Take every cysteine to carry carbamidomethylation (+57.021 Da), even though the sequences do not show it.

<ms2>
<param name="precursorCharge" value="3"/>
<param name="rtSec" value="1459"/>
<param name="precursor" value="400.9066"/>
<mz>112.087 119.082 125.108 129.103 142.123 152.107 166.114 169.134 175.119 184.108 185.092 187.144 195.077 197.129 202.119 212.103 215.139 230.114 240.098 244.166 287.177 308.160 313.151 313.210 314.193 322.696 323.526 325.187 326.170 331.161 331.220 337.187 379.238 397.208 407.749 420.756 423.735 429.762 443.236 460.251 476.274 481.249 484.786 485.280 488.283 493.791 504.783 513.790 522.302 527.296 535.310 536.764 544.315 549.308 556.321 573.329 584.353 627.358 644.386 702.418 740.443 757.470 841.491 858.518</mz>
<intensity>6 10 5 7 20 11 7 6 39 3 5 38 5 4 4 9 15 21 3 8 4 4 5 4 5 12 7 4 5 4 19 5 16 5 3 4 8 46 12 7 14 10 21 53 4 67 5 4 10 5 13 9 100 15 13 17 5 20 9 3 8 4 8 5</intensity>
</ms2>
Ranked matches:
* LTQTLAIERR: almost certain
Modified residues: none | Monoisotopic mass: 1199.6986 Da | Share of listed intensity explained: 73% | Bond coverage: 8 of 9 | Neutral mass: 1199.698 Da | Residues the ladder does not order: I7-E8
Peak annotations: y(9) 2+ (544.315) | y(8) 2+ (493.791) | y(8)-NH3 2+ (485.280) | y(7) 2+ (429.762) | y(1) (175.119) | a(2) (187.144) | int(TQ) (230.114) | y(8)-H2O 2+ (484.786) | y(5)-NH3 (627.358) | y(2) (331.220) | y(6) 2+ (379.238) | b(2) (215.139) | y(4)-NH3 (556.321) | y(9)-H2O 2+ (535.310) | y(5) 2+ (322.696) | y(3)-NH3 (443.236) | y(5) (644.386) | int(TQ-H2O) (212.103) | y(7)-NH3 (841.491) | y(6)-NH3 (740.443) | y(2) 2+ (166.114) | imm(R-NH3) (112.087) | y(2)-NH3 (314.193) | y(7) (858.518) | int(TQT-H2O) (313.151) | b(3)-NH3 (326.170) | y(2)-H2O (313.210) | y(6) (757.470) | int(TQT) (331.161) | b(2)-H2O (197.129) | y(4) 2+ (287.177) | b(3)-H2O (325.187) | y(7)-H2O 2+ (420.756) | int(TQ-CO) (202.119)

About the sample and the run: Sample details: run type: standard. The peptide ions were fragmented by HCD. The sample consists of synthetic peptides.